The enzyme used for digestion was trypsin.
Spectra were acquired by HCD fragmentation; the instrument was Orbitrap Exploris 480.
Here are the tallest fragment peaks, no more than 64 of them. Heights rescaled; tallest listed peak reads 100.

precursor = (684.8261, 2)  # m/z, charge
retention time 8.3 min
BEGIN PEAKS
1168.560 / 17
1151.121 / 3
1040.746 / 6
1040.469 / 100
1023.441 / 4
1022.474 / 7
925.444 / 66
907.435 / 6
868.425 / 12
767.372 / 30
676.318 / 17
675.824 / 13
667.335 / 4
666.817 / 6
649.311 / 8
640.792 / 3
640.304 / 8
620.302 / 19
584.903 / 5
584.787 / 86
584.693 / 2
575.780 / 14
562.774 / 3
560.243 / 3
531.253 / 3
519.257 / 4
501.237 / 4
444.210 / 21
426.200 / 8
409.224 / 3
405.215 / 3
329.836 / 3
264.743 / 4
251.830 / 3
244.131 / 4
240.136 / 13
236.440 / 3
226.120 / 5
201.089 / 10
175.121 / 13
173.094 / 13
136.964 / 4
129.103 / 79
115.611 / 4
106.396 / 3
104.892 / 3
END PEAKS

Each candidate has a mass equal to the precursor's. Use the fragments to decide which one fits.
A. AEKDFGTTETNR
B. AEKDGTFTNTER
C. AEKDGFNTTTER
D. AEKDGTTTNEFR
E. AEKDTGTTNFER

Answer: B, AEKDGTFTNTER. Matches (b and y ions) = 10 for A, 14 for B, 11 for C, 11 for D and 9 for E.

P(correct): 99%
Peak labels:
- 173.094: a2
- 175.121: y1
- 201.089: b2
- 244.131: KD internal
- 405.215: y3
- 426.200: b4-H2O
- 444.210: b4
- 501.237: b5
- 519.257: y4
- 575.780: y10-H2O 2+
- 584.787: y10 2+
- 620.302: y5
- 640.304: y11-H2O 2+
- 640.792: y11-NH3 2+
- 649.311: y11 2+
- 675.824: precursor-H2O 2+
- 676.318: precursor-NH3 2+
- 767.372: y6
- 868.425: y7
- 907.435: y8-H2O
- 925.444: y8
- 1022.474: y9-H2O
- 1023.441: y9-NH3
- 1040.469: y9
- 1168.560: y10